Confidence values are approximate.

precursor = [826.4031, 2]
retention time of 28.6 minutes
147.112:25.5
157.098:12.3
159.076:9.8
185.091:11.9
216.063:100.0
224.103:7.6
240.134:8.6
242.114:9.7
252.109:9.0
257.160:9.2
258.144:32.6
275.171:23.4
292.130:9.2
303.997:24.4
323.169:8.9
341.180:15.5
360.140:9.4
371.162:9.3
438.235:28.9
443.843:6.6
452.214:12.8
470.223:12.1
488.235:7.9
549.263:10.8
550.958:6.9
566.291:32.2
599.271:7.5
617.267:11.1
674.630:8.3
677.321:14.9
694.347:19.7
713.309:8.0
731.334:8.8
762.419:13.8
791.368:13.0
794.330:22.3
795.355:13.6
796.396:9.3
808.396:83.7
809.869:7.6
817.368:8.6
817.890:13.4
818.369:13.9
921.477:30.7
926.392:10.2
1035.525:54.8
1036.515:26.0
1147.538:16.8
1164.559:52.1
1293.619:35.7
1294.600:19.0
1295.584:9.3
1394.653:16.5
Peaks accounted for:
147.112,y1 +K
275.171,y2 +Q
438.235,y3 +Y
566.291,y4 +Q
694.347,y5 +Q
808.396,y6 +N
921.477,y7 +L
1035.525,y8 +N
1164.559,y9 +E
1293.619,y10 +E
1394.653,y11 +T
157.098,b2 +VG
258.144,b3 +T
488.235,b5 +TE
617.267,b6 +E
257.160,y2-H2O
549.263,y4-NH3
677.321,y5-NH3
791.368,y6-NH3
1147.538,y9-NH3
240.134,b3-H2O
341.180,b4-H2O
470.223,b5-H2O
599.271,b6-H2O
713.309,b7-H2O
817.890,precursor-NH3(2+)
159.076,int. GT
292.130,int. QY
360.140,int. TEE
Matches:
- VGTTEENLNQQYQK - very strong, 99%
Modified residues: none; Theoretical neutral mass: 1650.7849 Da; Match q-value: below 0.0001; Source protein: Dystonin (DST, A0AAA9SCC2); Residues: 3915-3928

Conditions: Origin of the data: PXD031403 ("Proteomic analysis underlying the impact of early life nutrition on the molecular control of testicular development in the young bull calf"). The sample material stems from Bos taurus. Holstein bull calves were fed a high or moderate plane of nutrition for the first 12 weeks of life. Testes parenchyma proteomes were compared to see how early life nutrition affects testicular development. The peptides result from digestion with trypsin. Instrument used: Q Exactive. Fragmentation used: HCD.